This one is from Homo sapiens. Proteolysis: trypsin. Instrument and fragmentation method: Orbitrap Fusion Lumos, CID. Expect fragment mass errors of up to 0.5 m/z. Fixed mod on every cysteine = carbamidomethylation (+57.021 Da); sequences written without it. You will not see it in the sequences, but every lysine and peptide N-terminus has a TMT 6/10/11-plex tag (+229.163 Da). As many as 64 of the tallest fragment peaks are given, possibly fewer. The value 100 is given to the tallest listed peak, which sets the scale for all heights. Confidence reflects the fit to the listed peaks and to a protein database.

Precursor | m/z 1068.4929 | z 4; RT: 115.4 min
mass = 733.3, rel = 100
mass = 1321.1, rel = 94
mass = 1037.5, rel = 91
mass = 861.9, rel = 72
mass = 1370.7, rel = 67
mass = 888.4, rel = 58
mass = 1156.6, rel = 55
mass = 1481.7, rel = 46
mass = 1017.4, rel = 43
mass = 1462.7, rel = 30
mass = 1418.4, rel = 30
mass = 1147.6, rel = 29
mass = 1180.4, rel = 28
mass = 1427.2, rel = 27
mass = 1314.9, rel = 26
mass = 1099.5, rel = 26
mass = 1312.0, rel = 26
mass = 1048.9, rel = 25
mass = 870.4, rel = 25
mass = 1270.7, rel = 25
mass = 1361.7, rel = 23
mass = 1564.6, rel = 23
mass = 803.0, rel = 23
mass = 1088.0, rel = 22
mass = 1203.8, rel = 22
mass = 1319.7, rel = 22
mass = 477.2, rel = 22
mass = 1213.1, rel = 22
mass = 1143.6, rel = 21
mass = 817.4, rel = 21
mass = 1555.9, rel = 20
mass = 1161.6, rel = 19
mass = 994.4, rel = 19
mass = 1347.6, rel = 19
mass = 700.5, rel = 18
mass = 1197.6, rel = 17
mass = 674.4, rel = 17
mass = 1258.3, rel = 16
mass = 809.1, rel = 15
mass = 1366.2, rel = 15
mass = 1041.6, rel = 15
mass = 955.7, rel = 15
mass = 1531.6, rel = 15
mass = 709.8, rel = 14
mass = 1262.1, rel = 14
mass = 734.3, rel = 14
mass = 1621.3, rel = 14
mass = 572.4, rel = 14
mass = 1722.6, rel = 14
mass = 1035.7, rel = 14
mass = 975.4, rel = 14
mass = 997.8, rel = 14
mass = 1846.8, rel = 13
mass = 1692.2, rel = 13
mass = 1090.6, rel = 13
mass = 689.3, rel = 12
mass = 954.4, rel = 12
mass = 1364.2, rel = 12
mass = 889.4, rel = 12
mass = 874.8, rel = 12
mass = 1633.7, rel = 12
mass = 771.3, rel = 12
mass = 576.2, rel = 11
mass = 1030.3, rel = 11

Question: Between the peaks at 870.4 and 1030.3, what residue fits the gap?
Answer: The interval measures 159.9 and matches cysteine (C) with carbamidomethylation, residue mass 160.0.

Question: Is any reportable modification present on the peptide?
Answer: Negative.

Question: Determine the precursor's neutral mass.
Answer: 4269.942 Da, where the mass equals 4 times (m/z − 1.00728).

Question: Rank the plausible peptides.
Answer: {"QENSTVEGSGEALVTDLHTPVEDTCNDLCHPGFQER": "98%"}

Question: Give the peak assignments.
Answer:
mz,ion
674.4,b11^2+
733.3,y6
734.3,y6 isotope
771.3,b5-18 or y19^3+
809.1,y20^3+
817.4,y13^2+
870.4,y7
888.4,b6
889.4,b6 isotope
975.4,y25^3+
1017.4,b7
1030.3,y8
1037.5,y27^3+ or y17^2+
1048.9,b18^2+
1088.0,y18^2+
1090.6,b19-18^2+
1099.5,b19^2+
1143.6,y9
1156.6,y19^2+
1161.6,b9
1180.4,b30^3+
1197.6,b21^2+
1213.1,y20^2+
1270.7,y21^2+
1312.0,y22-18^2+
1319.7,b23^2+
1321.1,y22^2+
1347.6,b11
1427.2,y24^2+
1462.7,y25^2+
1531.6,b13
1555.9,y27^2+ or b27-18^2+
1564.6,b27^2+
1621.3,b28^2+
1633.7,y13
1692.2,y30^2+ or b29-18^2+
1846.8,b16 or b32^2+

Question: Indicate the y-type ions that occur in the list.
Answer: y6, y7, y8, y9, y13, y18, y19, y20, y21, y22, y24 and y25.

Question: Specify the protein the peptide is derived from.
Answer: Zinc finger protein 292 (ZNF292, O60281), residues 954 to 989.

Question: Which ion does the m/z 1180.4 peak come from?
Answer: Ion: b30^3+. m/z: 1180.4. Corresponds to the first 30 residues (QENSTVEGSGEALVTDLHTPVEDTCNDLCH), charge 3+.